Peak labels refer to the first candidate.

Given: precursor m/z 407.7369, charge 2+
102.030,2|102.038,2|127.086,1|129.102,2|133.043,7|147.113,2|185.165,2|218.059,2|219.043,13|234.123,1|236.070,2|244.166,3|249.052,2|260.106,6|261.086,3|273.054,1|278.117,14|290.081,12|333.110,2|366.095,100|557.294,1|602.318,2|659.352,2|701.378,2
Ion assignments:
m/z 147.113: y1 +K
m/z 244.166: y2 +P
m/z 602.318: y5 +EQT
m/z 701.378: y6 +V
m/z 129.102: y1-H2O
m/z 185.165: a2
Plausible peptides:
  IVEQTPK (very likely)
Calculated monoisotopic mass: 813.4596 Da; Precursor error: -0.5 ppm; Intensity explained: 6%; Cleavages seen: 4 of 6; Protein's organism: Homo sapiens

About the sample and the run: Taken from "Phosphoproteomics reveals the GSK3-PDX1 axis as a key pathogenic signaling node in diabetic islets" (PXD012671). Species in the dataset: Homo sapiens and Mus musculus. The enzyme used for digestion was trypsin. Precursors were fragmented using HCD; instrument: Q Exactive.